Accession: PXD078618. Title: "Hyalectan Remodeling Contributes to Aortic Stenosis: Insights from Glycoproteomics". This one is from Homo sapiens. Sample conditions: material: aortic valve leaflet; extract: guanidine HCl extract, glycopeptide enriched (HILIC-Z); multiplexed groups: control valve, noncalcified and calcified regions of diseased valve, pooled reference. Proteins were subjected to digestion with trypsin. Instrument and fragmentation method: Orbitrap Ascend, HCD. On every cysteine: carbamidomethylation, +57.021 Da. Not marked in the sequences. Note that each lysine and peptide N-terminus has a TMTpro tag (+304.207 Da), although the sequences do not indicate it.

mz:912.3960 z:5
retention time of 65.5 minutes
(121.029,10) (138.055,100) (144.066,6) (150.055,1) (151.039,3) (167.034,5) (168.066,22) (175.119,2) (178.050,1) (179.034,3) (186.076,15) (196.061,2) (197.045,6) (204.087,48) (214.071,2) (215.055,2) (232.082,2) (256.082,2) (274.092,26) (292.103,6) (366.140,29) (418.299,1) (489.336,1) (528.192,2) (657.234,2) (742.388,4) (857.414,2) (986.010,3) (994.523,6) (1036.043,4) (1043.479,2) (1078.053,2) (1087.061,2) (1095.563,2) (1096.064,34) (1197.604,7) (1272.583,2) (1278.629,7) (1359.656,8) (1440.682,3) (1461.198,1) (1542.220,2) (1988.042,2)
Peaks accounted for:
- ox HexNAc fragment, 138.055
- ox HexNAc fragment, 144.066
- ox HexNAc-2H2O, 168.066
- y1, 175.119
- ox HexNAc-H2O, 186.076
- ox HexNAc, 204.087
- ox NeuAc-H2O, 274.092
- ox NeuAc, 292.103
- ox HexHexNAc, 366.140
- b1, 418.299
- b2, 489.336
- ox Hex2HexNAc, 528.192
- ox HexHexNAcNeuAc, 657.234
- y5, 742.388
- y6, 857.414
- Y0++, 994.523
- y8, 1043.479
- Y1++, 1096.064
- Y2++, 1197.604
- y10, 1272.583
- Y3++, 1278.629
- Y4++, 1359.656
- Y5++, 1440.682
- Y0, 1988.042
Proposed peptide: LAN[Glycan:HexNAc5Hex6NeuAc2]LTQGEDQYYLR
Confidence in the match: fairly high
Chemical formula: C180[13C]7H298N28[15N]2O99
Calculated mass: 4556.9382 Da
Precursor mass error: +1.2 ppm
Backbone bonds with an ion: 7 of 13
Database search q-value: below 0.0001
Taxon: Homo sapiens
Observed mass: 4556.944 Da